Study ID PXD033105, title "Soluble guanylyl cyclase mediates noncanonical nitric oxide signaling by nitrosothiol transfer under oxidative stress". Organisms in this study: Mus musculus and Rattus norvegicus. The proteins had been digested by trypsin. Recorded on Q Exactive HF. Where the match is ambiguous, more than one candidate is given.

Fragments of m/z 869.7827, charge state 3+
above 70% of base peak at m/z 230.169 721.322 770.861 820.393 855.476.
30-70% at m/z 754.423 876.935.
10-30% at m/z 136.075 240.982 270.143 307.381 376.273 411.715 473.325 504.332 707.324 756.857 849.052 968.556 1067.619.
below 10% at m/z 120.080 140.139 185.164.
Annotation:
mz,ion
376.273,y1
504.332,y2
754.423,y4
855.476,y5
968.556,y6
1067.619,y7
411.715,b5++
721.322,b10++
770.861,b11++
820.393,b12++
876.935,b13++
136.075,imm. Y
230.169,cleaved tag
Likeliest peptide: (tmt)-SGRYEMEETEVVITSYQK(tmt) - 90%
Modifications: a TMT 6/10/11-plex tag on the N-terminus and a TMT 6/10/11-plex tag on K18
Protein's organism: Rattus norvegicus